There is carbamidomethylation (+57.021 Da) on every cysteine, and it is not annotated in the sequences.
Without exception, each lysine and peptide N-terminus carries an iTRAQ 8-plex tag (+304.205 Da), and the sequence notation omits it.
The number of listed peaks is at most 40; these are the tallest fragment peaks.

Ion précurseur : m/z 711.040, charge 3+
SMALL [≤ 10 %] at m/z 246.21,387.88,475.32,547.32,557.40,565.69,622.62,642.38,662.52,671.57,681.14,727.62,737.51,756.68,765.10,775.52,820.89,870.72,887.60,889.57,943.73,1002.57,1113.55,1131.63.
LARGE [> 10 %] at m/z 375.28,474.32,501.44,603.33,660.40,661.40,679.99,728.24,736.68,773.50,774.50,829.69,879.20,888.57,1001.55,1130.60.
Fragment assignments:
mz,ion
246.21,y2
375.28,y3
474.32,y4
603.33,y5
660.40,y6
773.50,y7
887.60,y8
501.44,y9²⁺
547.32,b2
774.50,b4
888.57,b5
679.99,b9²⁺
736.68,b10²⁺
765.10,b11²⁺
829.69,b12²⁺
879.20,b13²⁺
943.73,b14²⁺
642.38,y6-H2O
1001.55,y9 or b6
1130.60,y10 or b7
475.32,y4 iso1
775.52,b4 iso1
889.57,b5 iso1
Peptide matches:
- NQNINLENNLGEVEAR, 99%
Calculated mass: 2130.0972 Da | Intensity explained: 77% | Bond coverage: 11 of 15 | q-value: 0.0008 | From protein: Keratin, type I cytoskeletal 18 (Krt18, Q5BJY9) | Measured neutral mass: 2130.098 Da | Stretches of unproven order: N1-Q2, N3-I4, L6-E7, A15-R16

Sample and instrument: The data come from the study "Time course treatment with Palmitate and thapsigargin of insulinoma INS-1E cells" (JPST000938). The sample was sourced from Rattus rattus. Recorded for this sample: material: INS-1E insulinoma cells; strain: INS-1E. Protease: trypsin. Data were collected with CID fragmentation on LTQ Orbitrap Velos. Fragment masses are of low resolution, good to about 0.5 m/z.